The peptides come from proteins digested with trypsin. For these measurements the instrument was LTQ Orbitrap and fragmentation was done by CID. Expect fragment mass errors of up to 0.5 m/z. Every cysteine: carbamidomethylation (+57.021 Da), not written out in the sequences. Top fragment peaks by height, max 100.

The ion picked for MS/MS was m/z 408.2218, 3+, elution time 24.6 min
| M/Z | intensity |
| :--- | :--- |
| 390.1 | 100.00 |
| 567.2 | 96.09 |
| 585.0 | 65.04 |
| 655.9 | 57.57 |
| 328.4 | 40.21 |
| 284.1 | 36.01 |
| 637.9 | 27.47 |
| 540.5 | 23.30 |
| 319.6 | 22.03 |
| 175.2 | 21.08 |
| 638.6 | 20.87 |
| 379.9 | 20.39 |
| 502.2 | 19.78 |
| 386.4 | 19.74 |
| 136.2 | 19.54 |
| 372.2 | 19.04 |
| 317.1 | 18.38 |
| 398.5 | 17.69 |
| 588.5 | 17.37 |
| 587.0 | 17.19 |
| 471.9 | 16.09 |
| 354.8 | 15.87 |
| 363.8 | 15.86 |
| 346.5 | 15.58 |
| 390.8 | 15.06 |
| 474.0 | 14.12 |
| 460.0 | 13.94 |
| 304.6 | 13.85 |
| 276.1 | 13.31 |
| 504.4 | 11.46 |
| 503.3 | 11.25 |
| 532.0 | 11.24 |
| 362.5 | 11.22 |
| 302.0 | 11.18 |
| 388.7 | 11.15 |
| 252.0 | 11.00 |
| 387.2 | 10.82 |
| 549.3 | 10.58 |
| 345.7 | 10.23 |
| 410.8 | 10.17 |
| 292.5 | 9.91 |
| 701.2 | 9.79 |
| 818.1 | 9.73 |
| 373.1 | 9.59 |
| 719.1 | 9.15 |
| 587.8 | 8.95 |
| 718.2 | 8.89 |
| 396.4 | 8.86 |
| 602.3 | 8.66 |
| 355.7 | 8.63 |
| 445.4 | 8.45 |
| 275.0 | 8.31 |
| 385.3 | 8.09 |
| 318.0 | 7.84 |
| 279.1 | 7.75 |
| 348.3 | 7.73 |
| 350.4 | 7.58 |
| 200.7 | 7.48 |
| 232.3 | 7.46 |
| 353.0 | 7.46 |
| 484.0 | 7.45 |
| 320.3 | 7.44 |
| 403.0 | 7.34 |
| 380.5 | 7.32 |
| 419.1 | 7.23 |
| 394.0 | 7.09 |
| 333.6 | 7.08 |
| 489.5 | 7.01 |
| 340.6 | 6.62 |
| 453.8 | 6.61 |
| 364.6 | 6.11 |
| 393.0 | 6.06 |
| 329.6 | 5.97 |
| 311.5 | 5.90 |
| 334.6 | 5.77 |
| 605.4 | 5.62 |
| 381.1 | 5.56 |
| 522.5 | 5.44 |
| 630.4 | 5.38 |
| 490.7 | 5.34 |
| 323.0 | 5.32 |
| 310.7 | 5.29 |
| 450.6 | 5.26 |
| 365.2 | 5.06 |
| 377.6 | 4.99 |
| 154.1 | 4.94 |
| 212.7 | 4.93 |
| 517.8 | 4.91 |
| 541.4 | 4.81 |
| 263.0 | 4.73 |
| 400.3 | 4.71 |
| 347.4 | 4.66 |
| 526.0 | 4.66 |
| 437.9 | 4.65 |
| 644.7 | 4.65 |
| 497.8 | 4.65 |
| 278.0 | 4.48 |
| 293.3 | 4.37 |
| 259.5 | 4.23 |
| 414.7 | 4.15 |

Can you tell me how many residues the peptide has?
It contains 11 residues.

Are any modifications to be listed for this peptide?
None.

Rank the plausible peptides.
AALESIAYQTR
Confidence: confident, 99%

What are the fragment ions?
- y(5), 637.9
- y(8)^2 +ESI, 484.0
- y(9)^2 +L, 540.5
- b(5), 471.9
- b(6) +I, 585.0
- b(7) +A, 655.9
- b(7)^2, 328.4
- b(9)^2 +YQ, 474.0
- b(6)-H2O^2 or y(4)^2, 284.1
- y(5)^2 or b(7)-H2O^2, 319.6
- y(4) or y(10)-H2O^2, 567.2

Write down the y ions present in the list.
y5, y8 and y9.